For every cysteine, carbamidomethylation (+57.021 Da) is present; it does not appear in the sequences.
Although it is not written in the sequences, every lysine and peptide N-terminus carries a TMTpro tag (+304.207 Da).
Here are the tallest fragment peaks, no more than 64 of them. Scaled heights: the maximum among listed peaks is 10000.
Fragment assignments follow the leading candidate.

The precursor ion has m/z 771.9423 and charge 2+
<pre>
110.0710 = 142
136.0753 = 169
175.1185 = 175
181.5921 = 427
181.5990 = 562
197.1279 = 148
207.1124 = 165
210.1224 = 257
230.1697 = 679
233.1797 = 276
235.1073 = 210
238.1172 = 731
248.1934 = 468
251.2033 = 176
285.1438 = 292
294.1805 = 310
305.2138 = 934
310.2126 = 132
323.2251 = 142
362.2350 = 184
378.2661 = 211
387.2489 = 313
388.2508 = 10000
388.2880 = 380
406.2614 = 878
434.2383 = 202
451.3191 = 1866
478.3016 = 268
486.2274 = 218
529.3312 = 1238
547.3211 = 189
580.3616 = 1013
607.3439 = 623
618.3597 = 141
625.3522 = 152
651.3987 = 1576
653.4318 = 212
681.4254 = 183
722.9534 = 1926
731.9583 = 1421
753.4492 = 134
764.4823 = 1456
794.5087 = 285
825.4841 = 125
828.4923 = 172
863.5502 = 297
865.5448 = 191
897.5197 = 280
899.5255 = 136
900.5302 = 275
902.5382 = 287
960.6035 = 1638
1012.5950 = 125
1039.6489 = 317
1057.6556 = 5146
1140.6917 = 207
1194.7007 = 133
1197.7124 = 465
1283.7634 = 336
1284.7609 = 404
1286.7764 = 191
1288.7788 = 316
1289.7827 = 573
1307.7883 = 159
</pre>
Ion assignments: 451.3191: y1, 580.3616: y2, 651.3987: y3, 764.4823: y4, 863.5502: y5, 960.6035: y6, 1057.6556: y7, 529.3312: y7²⁺, 486.2274: b1, 1039.6489: y7-H2O, 681.4254: b4-H3PO4, 794.5087: b5-H3PO4, 865.5448: b6-H3PO4, 722.9534: p-H3PO4²⁺, 197.1279: int. PV, 294.1805: int. PPV, 310.2126: int. PVL, 478.3016: int. PPVLA, 607.3439: int. PPVLAE, 305.2138: cleaved tag
Putative peptide: T(+79.97)PPVLAEK (99%)
Elemental formula: C55[13C]14H118N11[15N]4O21P; Calculated monoisotopic mass: 1541.8715 Da; Share of listed intensity explained: 46%; Protein match: Striated muscle-specific serine/threonine-protein kinase (Speg, Q62407); Location: 2303-2310

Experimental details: Sample origin: Mus musculus. Experimental condition: strain: Collaborative Cross strains (mixed in multiplex); material: heart; treatment: fasted 6 hours; extract: Fe-NTA phosphopeptide enrichment; multiplexed samples: male and female mice of 58 Collaborative Cross strains plus pooled reference. Cleavage enzyme: trypsin. Fragmentation technique: HCD.